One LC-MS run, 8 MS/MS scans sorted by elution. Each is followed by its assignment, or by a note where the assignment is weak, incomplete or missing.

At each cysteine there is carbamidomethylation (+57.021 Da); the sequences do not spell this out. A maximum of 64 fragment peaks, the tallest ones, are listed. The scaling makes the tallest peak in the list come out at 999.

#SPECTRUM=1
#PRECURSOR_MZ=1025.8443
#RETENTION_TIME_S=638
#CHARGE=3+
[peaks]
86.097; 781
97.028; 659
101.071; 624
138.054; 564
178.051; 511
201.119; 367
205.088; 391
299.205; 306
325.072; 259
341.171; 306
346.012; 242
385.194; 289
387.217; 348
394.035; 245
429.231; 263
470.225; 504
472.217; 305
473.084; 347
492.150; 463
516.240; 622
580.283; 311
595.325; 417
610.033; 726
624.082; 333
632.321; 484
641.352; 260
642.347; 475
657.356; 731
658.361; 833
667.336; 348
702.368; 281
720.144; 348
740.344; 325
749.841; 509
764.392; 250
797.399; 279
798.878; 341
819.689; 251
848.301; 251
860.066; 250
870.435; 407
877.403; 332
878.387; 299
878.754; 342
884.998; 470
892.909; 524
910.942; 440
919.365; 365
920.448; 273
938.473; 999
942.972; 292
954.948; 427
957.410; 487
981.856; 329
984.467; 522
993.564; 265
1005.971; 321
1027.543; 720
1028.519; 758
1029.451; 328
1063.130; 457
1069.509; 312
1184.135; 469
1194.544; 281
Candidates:
1. GVVEATQPDKQCGQAVAAAGAQPPASQGPER: 60%
2. anything else: 40%
Precursor neutral mass: 3074.511 Da
Assigned peaks: {"101.071": "imm Q", "667.336": "b7-H2O", "749.841": "b14++", "764.392": "b8-H2O", "870.435": "b17++", "920.448": "y9-H2O", "938.473": "y9", "1069.509": "b22++"}

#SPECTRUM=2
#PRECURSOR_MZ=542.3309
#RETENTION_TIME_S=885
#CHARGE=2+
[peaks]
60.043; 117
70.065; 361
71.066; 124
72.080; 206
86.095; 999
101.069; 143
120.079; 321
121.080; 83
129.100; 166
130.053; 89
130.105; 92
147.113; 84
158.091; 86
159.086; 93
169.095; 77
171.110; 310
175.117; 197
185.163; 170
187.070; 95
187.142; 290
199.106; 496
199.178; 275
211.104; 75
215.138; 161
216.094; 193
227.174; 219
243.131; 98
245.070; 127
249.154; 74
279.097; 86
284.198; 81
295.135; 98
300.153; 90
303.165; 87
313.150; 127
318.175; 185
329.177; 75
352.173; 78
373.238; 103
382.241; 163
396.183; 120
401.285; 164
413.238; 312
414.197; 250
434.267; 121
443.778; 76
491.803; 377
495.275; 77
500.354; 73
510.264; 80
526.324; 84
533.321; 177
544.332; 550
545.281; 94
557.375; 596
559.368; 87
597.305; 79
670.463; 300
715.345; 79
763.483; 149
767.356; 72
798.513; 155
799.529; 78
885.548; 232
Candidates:
1. TPTGVQVILR: 75%
2. anything else: 25%
Precursor neutral mass: 1082.647 Da
Assigned peaks: {"70.065": "imm P", "72.080": "imm V", "86.095": "imm L/I", "101.069": "imm Q", "158.091": "y1-NH3", "171.110": "a2", "175.117": "y1", "199.106": "b2", "300.153": "b3", "401.285": "y3", "434.267": "y8-H2O++", "491.803": "y9++", "500.354": "y4", "533.321": "precursor-H2O++", "885.548": "y8"}

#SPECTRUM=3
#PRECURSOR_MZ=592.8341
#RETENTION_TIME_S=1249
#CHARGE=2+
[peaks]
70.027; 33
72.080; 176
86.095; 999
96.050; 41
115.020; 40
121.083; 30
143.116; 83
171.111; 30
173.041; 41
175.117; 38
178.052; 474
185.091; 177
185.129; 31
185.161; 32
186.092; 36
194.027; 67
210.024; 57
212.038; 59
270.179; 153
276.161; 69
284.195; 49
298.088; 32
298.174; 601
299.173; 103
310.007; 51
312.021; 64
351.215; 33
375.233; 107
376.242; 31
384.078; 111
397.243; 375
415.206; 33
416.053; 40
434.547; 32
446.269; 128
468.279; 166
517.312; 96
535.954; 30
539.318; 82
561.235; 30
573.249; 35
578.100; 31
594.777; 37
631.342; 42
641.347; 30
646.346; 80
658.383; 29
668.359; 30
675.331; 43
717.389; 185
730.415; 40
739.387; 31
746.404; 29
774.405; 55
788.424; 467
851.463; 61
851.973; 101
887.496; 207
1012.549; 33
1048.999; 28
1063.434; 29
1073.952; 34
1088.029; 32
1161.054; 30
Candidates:
1. [Acetyl]-AALVAAEAAVTR: 99%
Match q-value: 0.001
Precursor neutral mass: 1183.654 Da
Assigned peaks: {"72.080": "imm V", "86.095": "imm L/I", "143.116": "internal VA-CO", "171.111": "internal VA", "175.117": "y1", "185.091": "b2", "185.129": "internal AL", "270.179": "a3", "284.195": "internal ALV", "298.174": "b3", "375.233": "y3", "397.243": "b4", "446.269": "y4", "468.279": "b5", "517.312": "y5", "539.318": "b6", "646.346": "y6", "668.359": "b7", "717.389": "y7", "739.387": "b8", "788.424": "y8", "887.496": "y9"}

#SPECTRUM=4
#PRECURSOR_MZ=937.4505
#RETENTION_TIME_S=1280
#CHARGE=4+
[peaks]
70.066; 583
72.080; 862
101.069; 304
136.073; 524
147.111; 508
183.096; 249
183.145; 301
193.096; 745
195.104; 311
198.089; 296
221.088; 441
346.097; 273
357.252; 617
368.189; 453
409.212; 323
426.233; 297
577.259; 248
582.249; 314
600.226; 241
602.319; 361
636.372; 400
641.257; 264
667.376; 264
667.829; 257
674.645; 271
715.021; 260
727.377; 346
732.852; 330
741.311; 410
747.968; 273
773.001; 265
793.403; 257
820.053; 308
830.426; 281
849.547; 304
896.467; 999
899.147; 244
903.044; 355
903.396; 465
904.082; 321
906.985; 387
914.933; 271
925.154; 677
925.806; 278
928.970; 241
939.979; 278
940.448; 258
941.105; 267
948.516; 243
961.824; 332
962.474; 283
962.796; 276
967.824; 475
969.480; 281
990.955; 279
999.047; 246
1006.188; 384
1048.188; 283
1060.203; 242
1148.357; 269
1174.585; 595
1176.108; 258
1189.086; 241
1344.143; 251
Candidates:
1. GYEDYLQSPLQGPLMDNLESQTYEVFEKDPIK: 60%
2. anything else: 40%
Precursor neutral mass: 3745.773 Da
Assigned peaks: {"70.066": "imm P", "72.080": "imm V", "136.073": "imm Y", "147.111": "y1", "193.096": "a2", "221.088": "b2", "357.252": "y3", "426.233": "internal LQSP", "741.311": "b6"}

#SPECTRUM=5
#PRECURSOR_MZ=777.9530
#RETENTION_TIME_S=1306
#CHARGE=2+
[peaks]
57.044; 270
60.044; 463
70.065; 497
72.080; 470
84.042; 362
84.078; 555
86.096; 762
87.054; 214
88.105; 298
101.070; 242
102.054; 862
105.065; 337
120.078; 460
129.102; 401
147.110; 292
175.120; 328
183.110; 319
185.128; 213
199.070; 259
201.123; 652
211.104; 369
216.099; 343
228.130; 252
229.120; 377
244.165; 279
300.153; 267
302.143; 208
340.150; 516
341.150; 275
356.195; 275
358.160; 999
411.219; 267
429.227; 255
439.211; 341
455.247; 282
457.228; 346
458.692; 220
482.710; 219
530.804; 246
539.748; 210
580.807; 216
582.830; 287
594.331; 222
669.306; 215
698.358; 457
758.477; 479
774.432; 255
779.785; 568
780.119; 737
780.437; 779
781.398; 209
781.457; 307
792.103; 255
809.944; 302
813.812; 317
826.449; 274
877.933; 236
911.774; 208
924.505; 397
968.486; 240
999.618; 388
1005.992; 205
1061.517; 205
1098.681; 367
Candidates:
1. EVEVVQIIQASVIK: 90%
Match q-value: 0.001
Precursor neutral mass: 1553.891 Da
Assigned peaks: {"60.044": "imm S", "72.080": "imm V", "86.096": "imm L/I", "101.070": "imm Q", "102.054": "a1", "129.102": "y1-H2O", "147.110": "y1", "201.123": "a2", "211.104": "b2-H2O", "229.120": "b2", "340.150": "b3-H2O", "358.160": "b3", "439.211": "b4-H2O", "457.228": "b4", "758.477": "y7", "999.618": "y9", "1098.681": "y10"}

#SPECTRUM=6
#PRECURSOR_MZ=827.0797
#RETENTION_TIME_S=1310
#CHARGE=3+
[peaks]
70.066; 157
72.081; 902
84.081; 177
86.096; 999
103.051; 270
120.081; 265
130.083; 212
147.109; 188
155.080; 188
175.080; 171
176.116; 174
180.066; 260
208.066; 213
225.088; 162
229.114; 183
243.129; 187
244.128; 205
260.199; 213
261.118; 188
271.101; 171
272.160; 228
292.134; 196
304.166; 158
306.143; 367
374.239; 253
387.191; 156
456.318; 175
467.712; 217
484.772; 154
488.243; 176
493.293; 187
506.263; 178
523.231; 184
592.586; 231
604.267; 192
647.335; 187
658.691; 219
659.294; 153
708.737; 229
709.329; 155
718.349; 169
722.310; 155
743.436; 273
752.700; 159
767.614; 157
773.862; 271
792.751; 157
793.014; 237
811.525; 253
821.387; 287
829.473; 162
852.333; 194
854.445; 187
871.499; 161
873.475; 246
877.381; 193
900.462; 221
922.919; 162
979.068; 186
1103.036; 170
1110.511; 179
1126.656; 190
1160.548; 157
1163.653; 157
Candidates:
1. SAFSLDSPEQYQAALQQLQNIK: 90%
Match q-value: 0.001
Precursor neutral mass: 2478.217 Da
Assigned peaks: {"70.066": "imm P", "84.081": "imm K-NH3", "86.096": "imm L/I", "120.081": "imm F", "260.199": "y2", "306.143": "b3", "374.239": "y3", "488.243": "b5-H2O", "506.263": "b5", "743.436": "y6", "871.499": "y7", "1126.656": "y10"}

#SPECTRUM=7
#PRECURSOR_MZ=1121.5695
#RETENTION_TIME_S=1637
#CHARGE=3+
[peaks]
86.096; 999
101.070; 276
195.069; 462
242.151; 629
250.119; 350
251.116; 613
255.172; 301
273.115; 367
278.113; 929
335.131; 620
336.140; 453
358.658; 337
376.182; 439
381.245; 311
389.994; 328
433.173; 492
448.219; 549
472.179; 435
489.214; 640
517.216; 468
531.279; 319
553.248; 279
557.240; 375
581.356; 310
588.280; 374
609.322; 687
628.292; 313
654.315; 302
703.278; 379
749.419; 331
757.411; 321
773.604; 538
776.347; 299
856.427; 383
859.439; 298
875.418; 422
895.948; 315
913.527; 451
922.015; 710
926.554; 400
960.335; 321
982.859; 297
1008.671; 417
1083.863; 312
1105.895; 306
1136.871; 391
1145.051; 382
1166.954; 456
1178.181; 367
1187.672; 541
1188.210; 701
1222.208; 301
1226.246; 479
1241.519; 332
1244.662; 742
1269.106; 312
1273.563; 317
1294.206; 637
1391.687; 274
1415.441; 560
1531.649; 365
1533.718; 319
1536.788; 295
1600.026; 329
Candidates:
1. NYGIEQAVSLCQELLASGLVPGLHFYTLNR: 60%
2. anything else: 40%
Precursor neutral mass: 3361.687 Da
Assigned peaks: {"86.096": "imm L/I", "101.070": "imm Q", "250.119": "a2", "278.113": "b2", "335.131": "b3", "448.219": "b4", "489.214": "internal SLCQ", "609.322": "y10++", "776.347": "b7", "875.418": "b8", "1244.662": "y22++", "1294.206": "y23++"}

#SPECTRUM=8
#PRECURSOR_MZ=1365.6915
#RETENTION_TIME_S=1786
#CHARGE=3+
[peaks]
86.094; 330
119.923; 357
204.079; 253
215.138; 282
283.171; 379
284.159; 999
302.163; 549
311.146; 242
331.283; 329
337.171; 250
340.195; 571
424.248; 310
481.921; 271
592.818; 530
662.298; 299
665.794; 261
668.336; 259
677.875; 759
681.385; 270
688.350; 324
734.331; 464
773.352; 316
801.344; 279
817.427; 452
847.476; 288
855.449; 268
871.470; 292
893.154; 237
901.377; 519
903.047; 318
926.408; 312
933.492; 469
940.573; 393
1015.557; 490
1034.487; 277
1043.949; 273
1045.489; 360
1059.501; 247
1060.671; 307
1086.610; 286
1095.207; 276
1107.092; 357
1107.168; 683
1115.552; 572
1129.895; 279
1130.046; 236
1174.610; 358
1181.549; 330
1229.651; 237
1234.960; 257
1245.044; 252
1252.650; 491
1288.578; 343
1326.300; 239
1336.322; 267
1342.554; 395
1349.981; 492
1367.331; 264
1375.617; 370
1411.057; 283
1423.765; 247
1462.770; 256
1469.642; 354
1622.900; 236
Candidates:
1. RESPHPPLPSRHTTM[Oxidation]DDAPLPAPQVPAPAPAPAPPAAAPR: 55%
2. anything else: 45%
Precursor neutral mass: 4094.053 Da
Assigned peaks: {"86.094": "imm L/I", "340.195": "y7++", "424.248": "y9++", "847.476": "y9", "1015.557": "y11", "1086.610": "y12"}

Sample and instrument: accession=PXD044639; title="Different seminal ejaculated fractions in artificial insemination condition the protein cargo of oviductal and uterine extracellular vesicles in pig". Sampled organism(s): Sus scrofa domesticus. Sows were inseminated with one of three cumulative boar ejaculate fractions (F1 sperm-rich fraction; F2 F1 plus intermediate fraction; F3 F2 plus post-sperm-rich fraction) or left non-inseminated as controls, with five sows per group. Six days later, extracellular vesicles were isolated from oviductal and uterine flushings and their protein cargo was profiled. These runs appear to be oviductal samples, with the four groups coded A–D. Digestion was done with trypsin. Spectra were acquired by CID fragmentation.